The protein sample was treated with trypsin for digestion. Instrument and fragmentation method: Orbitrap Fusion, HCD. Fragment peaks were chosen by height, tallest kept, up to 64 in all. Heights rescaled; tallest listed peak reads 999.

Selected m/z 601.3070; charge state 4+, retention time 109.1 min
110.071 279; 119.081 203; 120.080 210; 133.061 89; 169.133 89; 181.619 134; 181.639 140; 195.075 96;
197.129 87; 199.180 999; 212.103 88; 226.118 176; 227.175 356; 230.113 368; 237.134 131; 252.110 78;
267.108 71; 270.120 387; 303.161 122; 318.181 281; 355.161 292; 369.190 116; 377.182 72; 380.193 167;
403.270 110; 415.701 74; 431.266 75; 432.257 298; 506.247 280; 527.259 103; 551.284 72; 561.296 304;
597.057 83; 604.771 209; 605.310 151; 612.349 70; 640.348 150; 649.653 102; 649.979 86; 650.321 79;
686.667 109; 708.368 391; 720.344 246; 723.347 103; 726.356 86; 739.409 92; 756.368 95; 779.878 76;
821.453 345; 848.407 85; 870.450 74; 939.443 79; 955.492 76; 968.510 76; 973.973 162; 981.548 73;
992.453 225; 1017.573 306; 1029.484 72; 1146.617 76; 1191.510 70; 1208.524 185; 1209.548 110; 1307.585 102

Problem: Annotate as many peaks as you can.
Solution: 133.061 is y1 +N, 270.120 is y2 +H, 369.190 is y3 +V, 506.247 is y4 +H, 605.310 is y5 +V, 303.161 is y5(2+), 720.344 is y6 +D, 848.407 is y7 +Q, 992.453 is y9 +GS, 1208.524 is y11 +SE, 604.771 is y11(2+), 1307.585 is y12 +V, 973.973 is y17(2+), 649.653 is y17(3+), 227.175 is b2 +LL, 252.110 is y2-H2O, 415.701 is y7-H2O(2+), 1191.510 is y11-NH3, 1029.484 is y18-NH3(2+), 199.180 is a2, 597.057 is precursor-NH3(4+), 212.103 is internal TQ-H2O, 230.113 is internal TQ, 237.134 is internal VH, 267.108 is internal EH, 377.182 is internal TQF, 380.193 is internal LEH, 527.259 is internal FLEH, 110.071 is imm H, 120.080 is imm F

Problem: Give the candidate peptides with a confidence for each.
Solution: LLTQFLEHLVSEGSQDVHVHN, almost certain

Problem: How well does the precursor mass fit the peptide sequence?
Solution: Using the theoretical m/z of 601.3079, one obtains an error of -1.6 ppm.

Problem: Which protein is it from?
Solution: Clathrin heavy chain 1 (CHC1, Q0WNJ6), residues 871 to 891 (not unique: other genes encoding it, 3).

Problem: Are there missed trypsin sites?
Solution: No.

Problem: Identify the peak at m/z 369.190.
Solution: The peak at m/z 369.190 is the ion y3, which here means the last 3 residues (VHN), charge 1+.